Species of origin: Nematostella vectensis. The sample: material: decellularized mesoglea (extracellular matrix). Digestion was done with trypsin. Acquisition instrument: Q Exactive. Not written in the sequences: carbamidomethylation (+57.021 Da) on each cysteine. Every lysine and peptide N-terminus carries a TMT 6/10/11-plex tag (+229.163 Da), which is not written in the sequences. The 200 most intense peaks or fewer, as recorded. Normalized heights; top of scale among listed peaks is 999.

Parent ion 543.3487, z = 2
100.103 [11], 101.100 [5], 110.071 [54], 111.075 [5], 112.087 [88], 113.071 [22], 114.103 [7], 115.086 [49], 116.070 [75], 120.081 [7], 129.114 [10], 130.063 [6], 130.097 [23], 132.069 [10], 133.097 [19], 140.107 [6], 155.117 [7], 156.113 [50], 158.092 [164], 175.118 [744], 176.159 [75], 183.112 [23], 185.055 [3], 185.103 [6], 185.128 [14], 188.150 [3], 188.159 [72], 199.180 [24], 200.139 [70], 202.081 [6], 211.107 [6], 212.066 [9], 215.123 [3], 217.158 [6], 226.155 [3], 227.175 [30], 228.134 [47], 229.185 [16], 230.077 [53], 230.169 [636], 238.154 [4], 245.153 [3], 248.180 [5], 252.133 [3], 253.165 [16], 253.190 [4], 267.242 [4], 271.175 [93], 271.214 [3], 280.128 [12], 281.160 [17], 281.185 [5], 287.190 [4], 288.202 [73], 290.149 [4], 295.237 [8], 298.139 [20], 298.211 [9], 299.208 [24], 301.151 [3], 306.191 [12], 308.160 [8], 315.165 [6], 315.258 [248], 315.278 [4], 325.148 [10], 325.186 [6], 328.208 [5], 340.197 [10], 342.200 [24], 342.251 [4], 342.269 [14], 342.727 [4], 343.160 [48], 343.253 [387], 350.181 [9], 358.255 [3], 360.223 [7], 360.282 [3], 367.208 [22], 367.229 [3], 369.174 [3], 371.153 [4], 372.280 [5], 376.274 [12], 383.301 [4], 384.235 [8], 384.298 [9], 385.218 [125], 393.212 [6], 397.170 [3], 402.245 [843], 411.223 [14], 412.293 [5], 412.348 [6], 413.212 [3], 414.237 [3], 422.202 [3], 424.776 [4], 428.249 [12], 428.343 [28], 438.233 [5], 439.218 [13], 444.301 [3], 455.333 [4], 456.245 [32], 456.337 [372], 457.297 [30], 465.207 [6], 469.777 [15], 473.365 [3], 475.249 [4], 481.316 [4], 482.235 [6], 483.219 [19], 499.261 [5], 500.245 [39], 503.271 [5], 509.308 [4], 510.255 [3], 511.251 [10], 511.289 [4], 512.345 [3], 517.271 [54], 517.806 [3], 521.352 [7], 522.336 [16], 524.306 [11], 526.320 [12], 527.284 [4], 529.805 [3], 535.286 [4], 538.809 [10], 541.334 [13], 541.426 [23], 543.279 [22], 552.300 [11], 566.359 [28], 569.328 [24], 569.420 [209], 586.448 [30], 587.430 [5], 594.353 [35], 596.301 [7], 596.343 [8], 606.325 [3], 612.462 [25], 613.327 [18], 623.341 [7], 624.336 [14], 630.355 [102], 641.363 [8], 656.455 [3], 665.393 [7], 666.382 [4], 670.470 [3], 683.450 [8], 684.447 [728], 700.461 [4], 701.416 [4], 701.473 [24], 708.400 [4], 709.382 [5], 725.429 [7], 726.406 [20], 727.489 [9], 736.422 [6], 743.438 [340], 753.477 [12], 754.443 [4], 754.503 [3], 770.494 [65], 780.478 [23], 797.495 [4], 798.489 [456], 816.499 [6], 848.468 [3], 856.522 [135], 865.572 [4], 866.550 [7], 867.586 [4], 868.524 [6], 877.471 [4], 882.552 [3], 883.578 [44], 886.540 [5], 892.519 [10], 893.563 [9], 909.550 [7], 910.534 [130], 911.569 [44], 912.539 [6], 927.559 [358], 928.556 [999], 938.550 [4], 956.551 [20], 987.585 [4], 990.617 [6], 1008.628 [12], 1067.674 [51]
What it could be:
#1 ILLDNLR: confident
Mods: only the fixed ones
Calculated monoisotopic mass: 1084.6807 Da
Precursor error: +1.9 ppm
Explained intensity: 66%
Bonds covered: 6 of 6
Neutral mass: 1084.683 Da
Order not shown by the fragments: none
Annotated peaks:
y1 175.118
y2 288.202
y3 402.245
y4 517.271
y5 630.355
y6 743.438
b1 343.253
b2 456.337
b3 569.420
b4 684.447
b5 798.489
b6 911.569
y1-NH3 158.092
y2-NH3 271.175
y3-H2O 384.235
y3-NH3 385.218
y4-H2O 499.261
y4-NH3 500.245
y5-NH3 613.327
y6-H2O 725.429
y6-NH3 726.406
b5-H2O 780.478
b6-H2O 893.563
a1 315.258
a2 428.343
a3 541.426
a4 656.455
a5 770.494
a6 883.578
internal-LL-CO 199.180
internal-NL-CO 200.139
internal-DN-CO 202.081
internal-LL 227.175
internal-NL 228.134
internal-DN 230.077
internal-LLD 342.200
internal-LDN 343.160
internal-LLDN 456.245
Imm-R-NH3 112.087
Imm-R 129.114
cleaved tag 230.169